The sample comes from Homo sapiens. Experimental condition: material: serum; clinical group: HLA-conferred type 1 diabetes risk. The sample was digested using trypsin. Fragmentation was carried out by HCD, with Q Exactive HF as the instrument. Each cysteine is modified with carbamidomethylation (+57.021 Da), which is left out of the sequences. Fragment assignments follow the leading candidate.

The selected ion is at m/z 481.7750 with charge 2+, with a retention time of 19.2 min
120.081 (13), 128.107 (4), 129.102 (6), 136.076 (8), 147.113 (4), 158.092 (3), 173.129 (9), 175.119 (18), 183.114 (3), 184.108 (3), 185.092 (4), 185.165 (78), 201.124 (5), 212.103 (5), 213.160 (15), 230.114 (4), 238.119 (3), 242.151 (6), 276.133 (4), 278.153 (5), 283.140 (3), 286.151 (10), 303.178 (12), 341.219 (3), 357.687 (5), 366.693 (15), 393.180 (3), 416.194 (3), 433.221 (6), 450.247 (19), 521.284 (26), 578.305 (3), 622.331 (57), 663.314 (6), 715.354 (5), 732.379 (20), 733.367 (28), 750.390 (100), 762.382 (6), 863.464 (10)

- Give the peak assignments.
  175.119 -> y1, 303.178 -> y2, 450.247 -> y3, 521.284 -> y4, 622.331 -> y5, 750.390 -> y6, 213.160 -> b2, 341.219 -> b3, 158.092 -> y1-NH3, 286.151 -> y2-NH3, 433.221 -> y3-NH3, 732.379 -> y6-H2O, 733.367 -> y6-NH3, 366.693 -> y6-H2O(2+), 185.165 -> a2, 212.103 -> int. QT-H2O, 230.114 -> int. QT, 242.151 -> int. IQ, 276.133 -> int. FQ, 120.081 -> imm(F)

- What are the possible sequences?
  VIQTAFQR
Match confidence: 99%